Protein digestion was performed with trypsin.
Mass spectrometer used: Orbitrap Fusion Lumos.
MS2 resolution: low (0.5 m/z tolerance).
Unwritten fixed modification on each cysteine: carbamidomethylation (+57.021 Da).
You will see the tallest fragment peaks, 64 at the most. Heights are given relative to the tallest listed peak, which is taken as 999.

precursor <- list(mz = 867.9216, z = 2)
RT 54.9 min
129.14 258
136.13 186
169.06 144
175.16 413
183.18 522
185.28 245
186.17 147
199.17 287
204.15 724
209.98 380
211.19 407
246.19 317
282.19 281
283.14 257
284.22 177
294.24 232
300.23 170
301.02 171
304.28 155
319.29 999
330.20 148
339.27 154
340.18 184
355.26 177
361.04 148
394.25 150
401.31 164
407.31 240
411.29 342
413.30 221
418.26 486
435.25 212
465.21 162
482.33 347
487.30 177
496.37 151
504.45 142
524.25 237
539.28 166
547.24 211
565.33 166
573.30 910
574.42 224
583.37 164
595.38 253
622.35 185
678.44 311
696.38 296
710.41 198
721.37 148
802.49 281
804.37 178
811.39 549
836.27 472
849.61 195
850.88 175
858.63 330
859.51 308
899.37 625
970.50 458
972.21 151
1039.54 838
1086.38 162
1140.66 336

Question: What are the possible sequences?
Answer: LPAGGQATPMTYEVDGK 99%

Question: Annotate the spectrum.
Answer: y1-H2O (129.14), imm(Y) (136.13), a2 (183.18), y2 (204.15), b2 (211.19), b3 (282.19), y3 (319.29), b4 (339.27), y4-NH3 (401.31), y4 (418.26), a6 (496.37), b6 (524.25), y5 (547.24), b7 (595.38), b8 (696.38), y6 (710.41), y7 (811.39), precursor-H2O++ (858.63), y9 (1039.54), y10 (1140.66)

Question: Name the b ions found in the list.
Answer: b2, b3, b4, b6, b7 and b8.